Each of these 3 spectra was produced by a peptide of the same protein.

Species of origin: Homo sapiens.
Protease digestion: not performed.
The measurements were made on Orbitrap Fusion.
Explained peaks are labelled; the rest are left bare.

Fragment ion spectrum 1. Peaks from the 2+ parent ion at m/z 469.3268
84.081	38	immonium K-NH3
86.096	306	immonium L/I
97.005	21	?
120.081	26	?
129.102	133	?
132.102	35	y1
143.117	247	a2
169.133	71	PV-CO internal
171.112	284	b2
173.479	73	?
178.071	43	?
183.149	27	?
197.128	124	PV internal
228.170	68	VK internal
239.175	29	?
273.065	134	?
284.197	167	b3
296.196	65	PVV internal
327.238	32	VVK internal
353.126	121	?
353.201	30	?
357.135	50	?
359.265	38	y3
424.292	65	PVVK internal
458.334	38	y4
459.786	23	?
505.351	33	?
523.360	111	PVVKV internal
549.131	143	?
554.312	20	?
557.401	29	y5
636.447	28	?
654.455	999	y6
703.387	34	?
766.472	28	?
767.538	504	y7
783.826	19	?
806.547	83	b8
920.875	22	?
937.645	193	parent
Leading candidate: AVLPVVKVL (0.99)

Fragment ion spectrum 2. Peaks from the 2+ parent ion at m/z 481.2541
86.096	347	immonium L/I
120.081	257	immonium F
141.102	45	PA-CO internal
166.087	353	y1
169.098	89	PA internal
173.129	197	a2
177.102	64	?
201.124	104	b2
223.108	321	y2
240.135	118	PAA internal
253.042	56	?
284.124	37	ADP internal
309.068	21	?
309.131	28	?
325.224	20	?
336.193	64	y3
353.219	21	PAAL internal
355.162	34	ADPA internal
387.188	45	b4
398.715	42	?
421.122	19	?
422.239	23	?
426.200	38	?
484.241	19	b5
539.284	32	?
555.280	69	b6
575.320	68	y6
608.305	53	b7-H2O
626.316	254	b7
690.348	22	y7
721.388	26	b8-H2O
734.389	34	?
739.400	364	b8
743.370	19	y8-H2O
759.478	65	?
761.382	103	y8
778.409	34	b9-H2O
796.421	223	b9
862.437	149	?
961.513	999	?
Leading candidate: SLADPAALGF (0.99)

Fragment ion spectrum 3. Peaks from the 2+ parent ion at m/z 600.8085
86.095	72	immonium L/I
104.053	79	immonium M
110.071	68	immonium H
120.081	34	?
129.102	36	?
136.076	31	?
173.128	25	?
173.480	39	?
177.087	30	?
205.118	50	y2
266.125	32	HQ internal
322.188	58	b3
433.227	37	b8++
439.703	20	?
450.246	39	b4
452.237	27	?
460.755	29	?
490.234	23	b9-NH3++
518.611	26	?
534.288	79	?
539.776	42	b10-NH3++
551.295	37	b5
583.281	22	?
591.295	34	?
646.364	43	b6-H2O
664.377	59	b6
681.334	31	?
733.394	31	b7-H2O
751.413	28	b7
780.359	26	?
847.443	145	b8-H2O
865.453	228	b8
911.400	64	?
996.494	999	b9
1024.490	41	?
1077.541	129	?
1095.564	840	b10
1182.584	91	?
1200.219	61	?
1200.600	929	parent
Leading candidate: ALHQTLSNMVS (0.99)

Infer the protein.
Tyrosine-protein phosphatase non-receptor type 13 (PTPN13, Q12923).